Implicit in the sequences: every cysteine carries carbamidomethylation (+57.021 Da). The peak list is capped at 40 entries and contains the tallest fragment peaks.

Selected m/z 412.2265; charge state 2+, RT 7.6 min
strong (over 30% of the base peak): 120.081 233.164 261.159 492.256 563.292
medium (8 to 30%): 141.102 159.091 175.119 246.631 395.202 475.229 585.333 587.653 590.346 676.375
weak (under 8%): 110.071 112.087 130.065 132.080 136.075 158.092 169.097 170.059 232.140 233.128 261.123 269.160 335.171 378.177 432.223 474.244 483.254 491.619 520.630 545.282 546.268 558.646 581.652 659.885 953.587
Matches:
* FLAPYGR | 99%
Mods: none; Formula: C40H58N10O9; Calculated mass: 822.4388 Da; Error: -0.5 ppm; Bonds covered: 6 of 6
Ions assigned: imm. R-NH3 = 112.087, imm. F = 120.081, imm. Y = 136.075, AP-CO internal = 141.102, y1-NH3 = 158.092, AP internal = 169.097, y1 = 175.119, y2 = 232.140, PY-CO internal = 233.128, a2 = 233.164, y4(2+) = 246.631, PY internal = 261.123, b2 = 261.159, y3-NH3 = 378.177, y3 = 395.202, y4-H2O = 474.244, y4-NH3 = 475.229, y4 = 492.256, y5-NH3 = 546.268, y5 = 563.292, y6 = 676.375

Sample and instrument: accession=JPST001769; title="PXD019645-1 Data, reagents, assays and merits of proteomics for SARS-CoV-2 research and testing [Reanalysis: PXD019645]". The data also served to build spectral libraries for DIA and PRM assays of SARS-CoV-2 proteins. Proteins were cut into peptides with trypsin. Which instrument? Orbitrap Fusion Lumos.